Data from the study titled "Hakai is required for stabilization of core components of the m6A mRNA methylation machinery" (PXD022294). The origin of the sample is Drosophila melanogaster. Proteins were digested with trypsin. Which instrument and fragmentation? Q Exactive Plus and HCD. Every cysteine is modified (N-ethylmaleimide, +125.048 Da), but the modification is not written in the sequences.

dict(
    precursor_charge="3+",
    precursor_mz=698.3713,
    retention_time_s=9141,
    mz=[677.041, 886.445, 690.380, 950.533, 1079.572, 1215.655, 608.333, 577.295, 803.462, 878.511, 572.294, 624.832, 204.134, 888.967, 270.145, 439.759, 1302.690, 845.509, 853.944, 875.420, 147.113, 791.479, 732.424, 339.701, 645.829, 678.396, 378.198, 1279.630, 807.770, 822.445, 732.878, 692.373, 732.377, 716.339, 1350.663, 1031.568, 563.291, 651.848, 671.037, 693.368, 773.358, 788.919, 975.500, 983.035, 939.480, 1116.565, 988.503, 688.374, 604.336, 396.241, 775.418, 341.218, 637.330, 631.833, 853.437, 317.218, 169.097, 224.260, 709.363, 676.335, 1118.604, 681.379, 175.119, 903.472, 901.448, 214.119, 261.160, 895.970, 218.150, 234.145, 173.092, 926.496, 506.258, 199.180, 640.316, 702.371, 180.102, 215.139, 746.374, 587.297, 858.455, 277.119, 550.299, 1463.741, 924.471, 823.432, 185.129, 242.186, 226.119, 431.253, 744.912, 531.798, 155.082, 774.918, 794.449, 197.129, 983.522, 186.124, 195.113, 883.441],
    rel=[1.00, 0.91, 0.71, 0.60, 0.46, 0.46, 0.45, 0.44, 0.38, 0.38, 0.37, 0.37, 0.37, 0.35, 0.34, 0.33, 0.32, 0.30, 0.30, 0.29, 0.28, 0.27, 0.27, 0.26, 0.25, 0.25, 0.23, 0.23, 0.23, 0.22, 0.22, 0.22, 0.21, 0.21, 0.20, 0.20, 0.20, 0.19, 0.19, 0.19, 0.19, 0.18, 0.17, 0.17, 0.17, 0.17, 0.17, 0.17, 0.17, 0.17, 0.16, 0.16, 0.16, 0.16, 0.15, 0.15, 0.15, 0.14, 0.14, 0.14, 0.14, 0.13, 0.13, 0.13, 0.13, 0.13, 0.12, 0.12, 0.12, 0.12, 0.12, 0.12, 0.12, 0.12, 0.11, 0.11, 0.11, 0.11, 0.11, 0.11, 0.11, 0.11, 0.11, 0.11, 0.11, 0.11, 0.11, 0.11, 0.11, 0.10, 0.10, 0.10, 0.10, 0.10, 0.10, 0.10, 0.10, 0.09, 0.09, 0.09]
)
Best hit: (ac)-RGMTVEGLKEFIIAQGSSK
Estimated confidence: 30%
What each peak is: 147.11 y1, 234.15 y2, 378.20 y4, 506.26 y5, 563.29 b10-H2O++, 572.29 b10++, 577.30 y6, 587.30 b5, 604.34 y11++, 645.83 b11++, 690.38 y7, 692.37 parent-H2O+++, 693.37 b12-H2O++, 702.37 b12++, 716.34 b6, 744.91 y14-H2O++, 773.36 b7, 803.46 y8, 858.46 b15++, 886.45 b8, 939.48 y18-NH3++, 950.53 y9, 1079.57 y10